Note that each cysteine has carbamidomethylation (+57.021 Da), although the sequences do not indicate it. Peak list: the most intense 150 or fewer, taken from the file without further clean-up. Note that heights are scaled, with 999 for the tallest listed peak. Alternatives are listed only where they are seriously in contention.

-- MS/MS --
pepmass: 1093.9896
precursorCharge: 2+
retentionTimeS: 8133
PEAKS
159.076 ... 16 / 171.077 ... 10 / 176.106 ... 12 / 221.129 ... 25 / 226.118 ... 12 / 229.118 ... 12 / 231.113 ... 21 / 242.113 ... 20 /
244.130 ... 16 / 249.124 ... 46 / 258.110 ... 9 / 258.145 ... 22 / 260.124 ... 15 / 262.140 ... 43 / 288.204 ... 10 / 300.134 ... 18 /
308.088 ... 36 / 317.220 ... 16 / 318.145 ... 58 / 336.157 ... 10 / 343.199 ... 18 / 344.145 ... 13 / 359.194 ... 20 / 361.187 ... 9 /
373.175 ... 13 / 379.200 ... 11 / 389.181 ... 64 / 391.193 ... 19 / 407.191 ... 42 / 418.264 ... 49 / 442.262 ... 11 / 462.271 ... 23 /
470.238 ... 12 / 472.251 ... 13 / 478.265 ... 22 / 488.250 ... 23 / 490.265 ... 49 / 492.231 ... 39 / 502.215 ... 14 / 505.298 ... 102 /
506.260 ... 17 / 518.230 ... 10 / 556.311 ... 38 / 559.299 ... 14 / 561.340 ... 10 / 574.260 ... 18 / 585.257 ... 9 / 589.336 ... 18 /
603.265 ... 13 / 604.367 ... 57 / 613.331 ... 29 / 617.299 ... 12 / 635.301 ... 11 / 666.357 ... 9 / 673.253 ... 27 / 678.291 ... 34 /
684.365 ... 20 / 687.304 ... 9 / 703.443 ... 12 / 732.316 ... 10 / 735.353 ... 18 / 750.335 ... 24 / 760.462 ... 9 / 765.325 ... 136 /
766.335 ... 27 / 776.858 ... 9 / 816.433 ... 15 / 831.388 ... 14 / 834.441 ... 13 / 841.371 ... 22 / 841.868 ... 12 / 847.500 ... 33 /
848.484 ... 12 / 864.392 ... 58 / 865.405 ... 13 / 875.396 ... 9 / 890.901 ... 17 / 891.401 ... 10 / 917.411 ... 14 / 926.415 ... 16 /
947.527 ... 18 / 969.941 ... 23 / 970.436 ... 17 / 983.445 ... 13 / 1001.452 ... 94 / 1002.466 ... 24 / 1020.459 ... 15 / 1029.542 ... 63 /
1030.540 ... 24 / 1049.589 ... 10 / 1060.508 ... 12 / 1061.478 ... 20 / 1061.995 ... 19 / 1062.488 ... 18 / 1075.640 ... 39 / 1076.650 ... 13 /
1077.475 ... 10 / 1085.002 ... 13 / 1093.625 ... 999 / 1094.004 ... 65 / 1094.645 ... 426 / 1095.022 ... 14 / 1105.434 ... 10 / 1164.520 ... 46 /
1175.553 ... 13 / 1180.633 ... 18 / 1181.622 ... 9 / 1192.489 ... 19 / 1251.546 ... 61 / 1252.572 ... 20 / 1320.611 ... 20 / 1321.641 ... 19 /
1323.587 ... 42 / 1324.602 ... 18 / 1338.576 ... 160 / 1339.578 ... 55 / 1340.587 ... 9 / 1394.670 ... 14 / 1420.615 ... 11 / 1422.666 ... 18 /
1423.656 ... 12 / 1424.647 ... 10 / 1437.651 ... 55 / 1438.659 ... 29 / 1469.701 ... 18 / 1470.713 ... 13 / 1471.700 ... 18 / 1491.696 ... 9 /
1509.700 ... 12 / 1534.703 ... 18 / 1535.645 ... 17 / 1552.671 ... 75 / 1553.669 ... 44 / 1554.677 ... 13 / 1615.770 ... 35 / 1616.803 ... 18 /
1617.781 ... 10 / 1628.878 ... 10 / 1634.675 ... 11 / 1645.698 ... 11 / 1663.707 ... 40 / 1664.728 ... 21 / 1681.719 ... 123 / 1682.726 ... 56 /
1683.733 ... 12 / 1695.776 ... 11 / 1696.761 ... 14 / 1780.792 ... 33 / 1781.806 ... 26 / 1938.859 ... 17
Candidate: FTSAVEDVSSYHVSGETEDK
Confidence: 0.99
Error: -0.2 ppm | Intensity explained: 42% | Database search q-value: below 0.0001 | Organism: Danio rerio | Observed mass: 2185.965 Da
Annotated peaks: 262.140 (y2 +DK); 492.231 (y4 +TE); 678.291 (y6 +GE); 765.325 (y7 +S); 864.392 (y8 +V); 1001.452 (y9 +H); 1164.520 (y10 +Y); 1251.546 (y11 +S); 1338.576 (y12 +S); 1437.651 (y13 +V); 1552.671 (y14 +D); 1681.719 (y15 +E); 841.371 (y15^2); 1780.792 (y16 +V); 890.901 (y16^2); 926.415 (y17^2 +A); 1938.859 (y18 +S); 969.941 (y18^2); 1020.459 (y19^2 +T); 249.124 (b2 +FT); 336.157 (b3 +S); 407.191 (b4 +A); 506.260 (b5 +V); 635.301 (b6 +E); 750.335 (b7 +D); 1323.587 (b12); 1422.666 (b13 +V); 1509.700 (b14 +S); 1695.776 (b16 +GE); 244.130 (y2-18); 373.175 (y3-18); 603.265 (y5-18); 983.445 (y9-18); 574.260 (y10-17^2); 1420.615 (y13-17); 1535.645 (y14-17); 1663.707 (y15-18); 917.411 (y17-18^2); 231.113 (b2-18); 318.145 (b3-18); 389.181 (b4-18); 488.250 (b5-18); 617.299 (b6-18); 732.316 (b7-18); 831.388 (b8-18); 1491.696 (b14-18); 221.129 (a2); 379.200 (a4); 478.265 (a5); 1394.670 (a13); 1085.002 (precursor-18^2); 159.076 (SA internal); 229.118 (VE internal); 242.113 (TSA-18 internal); 258.145 (SAV internal); 260.124 (TSA internal); 344.145 (VED internal); 359.194 (TSAV internal); 766.335 (y7 iso1); 841.868 (y15^2 iso1); 891.401 (y16^2 iso1); 970.436 (y18^2 iso1); 1339.578 (y12 iso1); 1340.587 (y12 iso2); 1438.659 (y13 iso1); 1553.669 (y14 iso1); 1554.677 (y14 iso2); 1682.726 (y15 iso1); 1683.733 (y15 iso2); 1781.806 (y16 iso1)

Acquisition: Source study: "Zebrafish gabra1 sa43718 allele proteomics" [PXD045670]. The sample under study is from Danio rerio. Sample conditions: material: whole brain homogenate. Enzyme used for proteolysis: trypsin. Instrument for these spectra: Q Exactive.